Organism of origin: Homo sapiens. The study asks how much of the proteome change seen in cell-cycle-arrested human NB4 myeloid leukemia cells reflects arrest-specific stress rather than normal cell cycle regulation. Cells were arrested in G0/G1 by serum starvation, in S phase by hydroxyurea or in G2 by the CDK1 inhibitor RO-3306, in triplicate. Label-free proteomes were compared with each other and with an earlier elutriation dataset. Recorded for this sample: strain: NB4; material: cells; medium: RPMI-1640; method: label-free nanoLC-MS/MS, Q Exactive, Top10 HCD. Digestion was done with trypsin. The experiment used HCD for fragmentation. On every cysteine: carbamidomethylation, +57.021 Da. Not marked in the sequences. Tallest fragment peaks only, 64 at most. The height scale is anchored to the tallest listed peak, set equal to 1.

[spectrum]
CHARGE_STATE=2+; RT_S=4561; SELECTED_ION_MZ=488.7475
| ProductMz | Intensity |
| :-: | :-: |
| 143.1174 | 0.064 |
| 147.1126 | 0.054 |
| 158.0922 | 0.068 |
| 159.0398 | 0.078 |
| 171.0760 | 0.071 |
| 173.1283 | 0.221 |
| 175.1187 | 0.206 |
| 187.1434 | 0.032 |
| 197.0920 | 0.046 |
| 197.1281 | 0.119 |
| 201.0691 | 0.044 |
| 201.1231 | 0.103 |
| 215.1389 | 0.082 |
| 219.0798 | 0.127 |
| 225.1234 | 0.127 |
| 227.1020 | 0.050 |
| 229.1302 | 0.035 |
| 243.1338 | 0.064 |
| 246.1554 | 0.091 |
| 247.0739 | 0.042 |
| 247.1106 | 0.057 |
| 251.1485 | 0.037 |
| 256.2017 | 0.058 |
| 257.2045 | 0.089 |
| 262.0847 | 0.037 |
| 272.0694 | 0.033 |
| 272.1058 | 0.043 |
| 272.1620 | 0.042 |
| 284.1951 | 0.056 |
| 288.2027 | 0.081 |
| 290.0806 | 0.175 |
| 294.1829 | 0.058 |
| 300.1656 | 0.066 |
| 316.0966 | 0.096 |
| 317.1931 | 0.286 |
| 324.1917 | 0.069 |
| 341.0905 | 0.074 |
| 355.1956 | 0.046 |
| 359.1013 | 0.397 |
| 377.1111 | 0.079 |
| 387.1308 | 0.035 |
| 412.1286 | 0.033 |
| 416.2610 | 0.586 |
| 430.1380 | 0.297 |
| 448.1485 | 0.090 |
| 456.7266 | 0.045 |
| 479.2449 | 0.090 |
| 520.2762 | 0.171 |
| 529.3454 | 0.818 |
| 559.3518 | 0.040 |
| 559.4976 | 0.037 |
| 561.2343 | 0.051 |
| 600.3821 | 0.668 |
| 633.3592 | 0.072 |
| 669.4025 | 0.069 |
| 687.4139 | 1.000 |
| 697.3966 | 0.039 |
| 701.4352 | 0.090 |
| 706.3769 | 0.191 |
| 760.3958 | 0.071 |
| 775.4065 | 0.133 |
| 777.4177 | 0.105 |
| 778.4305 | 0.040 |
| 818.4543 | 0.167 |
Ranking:
  (carb)-DMSALVAAR - 0.99
Modified residues: carbamylation on the N-terminus | Chemical formula: C39H69N13O14S | Calculated mass: 975.4808 Da | Error: -0.3 ppm | Protein match: DNA (cytosine-5)-methyltransferase 1 (DNMT1, P26358) | Organism: Homo sapiens
Explained peaks: {"175.1187": "y1", "246.1554": "y2", "317.1931": "y3", "416.2610": "y4", "529.3454": "y5", "600.3821": "y6", "687.4139": "y7", "818.4543": "y8", "159.0398": "b1", "290.0806": "b2", "377.1111": "b3", "448.1485": "b4", "561.2343": "b5", "158.0922": "y1-NH3", "229.1302": "y2-NH3", "300.1656": "y3-NH3", "669.4025": "y7-H2O", "272.0694": "b2-H2O", "359.1013": "b3-H2O", "430.1380": "b4-H2O", "262.0847": "a2", "201.0691": "int. MS-H2O", "219.0798": "int. MS", "272.1620": "int. SAL", "284.1951": "int. ALV"}